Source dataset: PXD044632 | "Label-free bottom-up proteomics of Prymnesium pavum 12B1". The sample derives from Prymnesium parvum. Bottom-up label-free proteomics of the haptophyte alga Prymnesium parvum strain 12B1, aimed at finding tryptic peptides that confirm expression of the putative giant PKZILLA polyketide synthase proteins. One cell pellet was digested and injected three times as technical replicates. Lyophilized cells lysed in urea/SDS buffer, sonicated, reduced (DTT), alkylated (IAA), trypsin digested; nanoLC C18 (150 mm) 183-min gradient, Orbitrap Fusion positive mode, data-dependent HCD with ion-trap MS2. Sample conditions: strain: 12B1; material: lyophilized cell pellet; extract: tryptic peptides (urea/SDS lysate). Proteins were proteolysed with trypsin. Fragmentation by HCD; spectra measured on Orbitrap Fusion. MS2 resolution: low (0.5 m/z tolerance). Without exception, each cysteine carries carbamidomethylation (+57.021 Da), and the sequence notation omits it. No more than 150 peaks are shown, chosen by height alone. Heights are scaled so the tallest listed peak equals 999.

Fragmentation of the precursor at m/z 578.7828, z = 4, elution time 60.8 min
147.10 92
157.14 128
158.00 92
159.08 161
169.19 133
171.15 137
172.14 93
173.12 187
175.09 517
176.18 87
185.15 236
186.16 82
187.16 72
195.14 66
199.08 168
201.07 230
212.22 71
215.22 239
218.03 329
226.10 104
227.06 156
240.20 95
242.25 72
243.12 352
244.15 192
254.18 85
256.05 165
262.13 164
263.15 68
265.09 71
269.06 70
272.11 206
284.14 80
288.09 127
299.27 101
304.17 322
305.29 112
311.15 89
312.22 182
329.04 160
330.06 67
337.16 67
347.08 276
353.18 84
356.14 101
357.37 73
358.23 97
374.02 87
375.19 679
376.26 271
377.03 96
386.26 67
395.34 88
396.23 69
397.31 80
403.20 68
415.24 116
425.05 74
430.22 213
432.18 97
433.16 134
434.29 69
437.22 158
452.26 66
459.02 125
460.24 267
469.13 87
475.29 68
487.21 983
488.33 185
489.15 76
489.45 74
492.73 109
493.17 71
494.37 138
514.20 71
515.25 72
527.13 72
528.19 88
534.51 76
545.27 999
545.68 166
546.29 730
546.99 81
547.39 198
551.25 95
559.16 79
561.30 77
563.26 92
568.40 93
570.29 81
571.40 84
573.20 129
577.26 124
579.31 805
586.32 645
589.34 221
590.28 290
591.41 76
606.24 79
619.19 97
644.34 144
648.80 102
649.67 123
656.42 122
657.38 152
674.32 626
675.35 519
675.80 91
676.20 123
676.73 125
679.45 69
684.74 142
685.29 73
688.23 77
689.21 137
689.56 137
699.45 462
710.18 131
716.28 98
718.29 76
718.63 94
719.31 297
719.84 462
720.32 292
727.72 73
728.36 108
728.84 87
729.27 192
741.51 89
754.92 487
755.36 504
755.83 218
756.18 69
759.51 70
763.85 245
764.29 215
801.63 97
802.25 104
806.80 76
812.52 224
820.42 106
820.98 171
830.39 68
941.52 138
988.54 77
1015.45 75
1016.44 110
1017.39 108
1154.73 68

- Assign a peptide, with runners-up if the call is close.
  * SRPTTGDNSVHGSASALEGLAER - confident, 99%

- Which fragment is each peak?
  y5 = 545.27; y3 = 375.19; y6 = 674.32; y1 = 175.09; y2 = 304.17; b5++ = 272.11; b2-NH3 = 227.06; b3++ = 171.15; b8++ = 415.24; y10 = 1016.44; b2-H2O = 226.10; b13++ = 648.80; b7++ or y3-NH3 = 358.23; b10 = 1015.45; b15++ = 727.72; a5 = 515.25